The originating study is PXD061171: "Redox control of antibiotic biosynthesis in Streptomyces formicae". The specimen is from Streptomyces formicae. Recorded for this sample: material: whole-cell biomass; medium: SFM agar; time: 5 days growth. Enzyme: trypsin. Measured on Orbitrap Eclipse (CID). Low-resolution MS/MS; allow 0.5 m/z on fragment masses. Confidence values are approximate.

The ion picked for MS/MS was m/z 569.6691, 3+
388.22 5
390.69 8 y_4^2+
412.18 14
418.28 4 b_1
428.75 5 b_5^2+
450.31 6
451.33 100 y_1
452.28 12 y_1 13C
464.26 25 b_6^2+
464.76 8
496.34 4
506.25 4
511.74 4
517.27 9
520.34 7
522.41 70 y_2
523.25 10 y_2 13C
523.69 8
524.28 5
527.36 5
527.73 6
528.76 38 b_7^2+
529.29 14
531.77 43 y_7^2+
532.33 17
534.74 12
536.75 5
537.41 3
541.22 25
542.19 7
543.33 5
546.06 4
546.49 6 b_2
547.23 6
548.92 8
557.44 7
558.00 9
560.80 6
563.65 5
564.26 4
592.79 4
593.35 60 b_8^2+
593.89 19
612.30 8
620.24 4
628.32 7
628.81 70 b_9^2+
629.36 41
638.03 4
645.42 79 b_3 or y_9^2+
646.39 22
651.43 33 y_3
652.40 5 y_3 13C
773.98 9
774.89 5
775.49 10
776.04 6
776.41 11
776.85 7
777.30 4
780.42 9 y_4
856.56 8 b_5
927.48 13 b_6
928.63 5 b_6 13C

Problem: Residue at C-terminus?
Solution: K = lysine.

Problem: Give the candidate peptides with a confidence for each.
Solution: (tmtpro)-IQVPNAEEAK(tmtpro)
Confidence in the match: secure

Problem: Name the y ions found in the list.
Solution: y1, y2, y3, y4 and y7.